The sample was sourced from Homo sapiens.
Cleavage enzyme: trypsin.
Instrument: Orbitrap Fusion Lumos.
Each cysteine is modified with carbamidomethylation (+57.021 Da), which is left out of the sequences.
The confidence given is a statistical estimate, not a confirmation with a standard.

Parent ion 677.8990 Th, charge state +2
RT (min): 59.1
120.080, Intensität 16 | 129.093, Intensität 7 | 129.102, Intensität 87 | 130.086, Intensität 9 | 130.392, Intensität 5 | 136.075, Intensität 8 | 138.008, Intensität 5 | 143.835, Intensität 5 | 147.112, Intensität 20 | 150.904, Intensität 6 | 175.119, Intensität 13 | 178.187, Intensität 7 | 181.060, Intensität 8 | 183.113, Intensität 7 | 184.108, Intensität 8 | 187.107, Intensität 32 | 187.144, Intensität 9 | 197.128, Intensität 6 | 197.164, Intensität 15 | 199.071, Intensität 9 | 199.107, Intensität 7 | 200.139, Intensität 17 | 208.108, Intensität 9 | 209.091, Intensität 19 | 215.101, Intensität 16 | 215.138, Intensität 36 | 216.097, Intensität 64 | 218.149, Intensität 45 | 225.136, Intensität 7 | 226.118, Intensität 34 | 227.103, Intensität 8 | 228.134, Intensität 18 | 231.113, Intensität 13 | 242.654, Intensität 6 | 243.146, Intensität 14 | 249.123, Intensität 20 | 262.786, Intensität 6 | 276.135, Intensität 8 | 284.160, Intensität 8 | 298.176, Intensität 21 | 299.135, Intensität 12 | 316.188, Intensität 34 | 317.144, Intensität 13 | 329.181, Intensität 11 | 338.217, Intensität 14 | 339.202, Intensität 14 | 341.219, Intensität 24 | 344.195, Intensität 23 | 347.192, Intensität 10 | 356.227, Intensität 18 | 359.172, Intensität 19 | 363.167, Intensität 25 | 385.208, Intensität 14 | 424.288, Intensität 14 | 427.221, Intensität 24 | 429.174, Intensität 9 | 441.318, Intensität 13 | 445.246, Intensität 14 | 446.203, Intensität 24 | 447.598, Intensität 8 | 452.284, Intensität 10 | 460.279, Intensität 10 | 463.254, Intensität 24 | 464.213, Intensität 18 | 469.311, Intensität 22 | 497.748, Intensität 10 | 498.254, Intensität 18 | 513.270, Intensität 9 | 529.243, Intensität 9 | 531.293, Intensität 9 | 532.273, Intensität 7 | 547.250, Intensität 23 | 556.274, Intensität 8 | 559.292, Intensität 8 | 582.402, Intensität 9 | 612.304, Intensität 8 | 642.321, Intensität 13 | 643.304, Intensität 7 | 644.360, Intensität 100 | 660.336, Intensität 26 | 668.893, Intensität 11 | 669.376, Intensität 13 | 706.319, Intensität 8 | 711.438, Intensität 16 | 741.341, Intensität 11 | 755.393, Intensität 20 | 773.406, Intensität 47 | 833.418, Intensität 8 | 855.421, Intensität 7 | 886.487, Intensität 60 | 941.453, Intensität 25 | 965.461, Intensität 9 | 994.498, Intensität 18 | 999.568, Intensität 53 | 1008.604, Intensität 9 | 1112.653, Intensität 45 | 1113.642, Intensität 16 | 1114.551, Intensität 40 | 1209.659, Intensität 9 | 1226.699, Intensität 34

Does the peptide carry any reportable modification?
No, nothing to report.

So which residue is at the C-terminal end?
Lysine (K).

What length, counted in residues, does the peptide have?
12 residues in total.

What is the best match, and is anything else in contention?
- KNLLLEPSLEAK (99%)

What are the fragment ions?
644.360 [y6]; 129.102 [y1-18]; 886.487 [y8]; 999.568 [y9]; 773.406 [y7]; 1112.653 [y10]; 218.149 [y2]; 226.118 [b2-17]; 1226.699 [y11]; 341.219 [NLL internal]; 469.311 [b4]; 298.176 [PSL internal]; 147.112 [y1]; 755.393 [y7-18]; 356.227 [b3]; 498.254 [PSLEA internal]; 200.139 [y2-18]; 711.438 [b6]; 338.217 [b3-18]; 339.202 [b3-17]; 243.146 [b2]; 441.318 [a4]; 329.181 [y3-18]; 668.893 [precursor-18(2+)]; 452.284 [b4-17]; 347.192 [y3]; 460.279 [y4]; 1008.604 [b9]; 582.402 [b5]; 130.086 [y1-17]; 1209.659 [y11-17]; 225.136 [b2-18]

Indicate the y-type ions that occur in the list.
y1, y2, y3, y4, y6, y7, y8, y9, y10 and y11.

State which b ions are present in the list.
b2, b3, b4, b5, b6 and b9.

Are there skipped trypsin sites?
1, after K1.